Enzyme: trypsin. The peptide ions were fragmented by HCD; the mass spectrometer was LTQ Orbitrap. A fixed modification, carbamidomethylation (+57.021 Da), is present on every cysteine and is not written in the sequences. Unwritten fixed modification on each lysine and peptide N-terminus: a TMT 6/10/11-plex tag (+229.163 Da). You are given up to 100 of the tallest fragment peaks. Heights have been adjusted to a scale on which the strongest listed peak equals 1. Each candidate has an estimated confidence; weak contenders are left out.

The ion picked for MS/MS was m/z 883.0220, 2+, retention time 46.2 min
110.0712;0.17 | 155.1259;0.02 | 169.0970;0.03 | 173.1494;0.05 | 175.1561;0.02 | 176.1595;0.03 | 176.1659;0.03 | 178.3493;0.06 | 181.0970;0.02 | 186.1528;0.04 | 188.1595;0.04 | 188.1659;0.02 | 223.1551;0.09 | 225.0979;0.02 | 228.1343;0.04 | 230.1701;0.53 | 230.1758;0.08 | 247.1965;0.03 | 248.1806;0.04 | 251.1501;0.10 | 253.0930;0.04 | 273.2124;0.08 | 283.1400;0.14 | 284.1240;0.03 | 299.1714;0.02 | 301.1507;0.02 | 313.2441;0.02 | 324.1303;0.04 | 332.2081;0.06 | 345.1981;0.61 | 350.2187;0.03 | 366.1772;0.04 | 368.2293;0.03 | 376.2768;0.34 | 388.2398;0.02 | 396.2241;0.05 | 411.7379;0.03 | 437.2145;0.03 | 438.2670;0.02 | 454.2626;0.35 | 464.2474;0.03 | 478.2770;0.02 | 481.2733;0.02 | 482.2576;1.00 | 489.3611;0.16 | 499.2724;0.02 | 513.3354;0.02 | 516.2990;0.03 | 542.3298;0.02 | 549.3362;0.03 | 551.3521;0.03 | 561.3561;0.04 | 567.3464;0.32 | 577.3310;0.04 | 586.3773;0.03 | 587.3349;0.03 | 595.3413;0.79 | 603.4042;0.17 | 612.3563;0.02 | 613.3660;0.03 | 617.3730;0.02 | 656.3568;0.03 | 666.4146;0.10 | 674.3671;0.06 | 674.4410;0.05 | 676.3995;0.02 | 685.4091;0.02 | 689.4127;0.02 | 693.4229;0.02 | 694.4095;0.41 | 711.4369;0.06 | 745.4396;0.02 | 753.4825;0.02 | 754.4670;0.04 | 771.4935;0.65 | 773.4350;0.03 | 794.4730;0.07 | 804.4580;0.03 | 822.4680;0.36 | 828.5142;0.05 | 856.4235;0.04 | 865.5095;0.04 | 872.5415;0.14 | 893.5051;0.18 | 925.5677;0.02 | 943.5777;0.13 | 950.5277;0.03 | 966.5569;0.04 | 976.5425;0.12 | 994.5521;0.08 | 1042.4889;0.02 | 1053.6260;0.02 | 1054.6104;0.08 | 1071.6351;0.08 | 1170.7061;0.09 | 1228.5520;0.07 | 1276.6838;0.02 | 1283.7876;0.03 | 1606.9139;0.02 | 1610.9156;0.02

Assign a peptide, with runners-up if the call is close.
1) DHLVQATPANLK [0.99]

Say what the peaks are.
376.2768: y1 +K
489.3611: y2 +L
603.4042: y3 +N
674.4410: y4 +A
771.4935: y5 +P
872.5415: y6 +T
943.5777: y7 +A
1071.6351: y8 +Q
1170.7061: y9 +V
1283.7876: y10 +L
345.1981: b1 +D
482.2576: b2 +H
595.3413: b3 +L
694.4095: b4 +V
822.4680: b5 +Q
893.5051: b6 +A
994.5521: b7 +T
1276.6838: b10 +PAN
586.3773: y3-NH3
754.4670: y5-NH3
925.5677: y7-H2O
1053.6260: y8-H2O
1054.6104: y8-NH3
464.2474: b2-H2O
577.3310: b3-H2O
676.3995: b4-H2O
804.4580: b5-H2O
976.5425: b7-H2O
454.2626: a2
567.3464: a3
666.4146: a4
794.4730: a5
865.5095: a6
966.5569: a7
169.0970: int PA
223.1551: int HL-CO
228.1343: int VQ
251.1501: int HL
283.1400: int PAN
299.1714: int VQA
301.1507: int QAT
350.2187: int HLV
396.2241: int PANL
478.2770: int HLVQ
110.0712: immonium H
230.1701: tag ion

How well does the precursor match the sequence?
The error is -0.3 ppm relative to the theoretical m/z of 883.0223.

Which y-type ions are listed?
y1, y2, y3, y4, y5, y6, y7, y8, y9 and y10.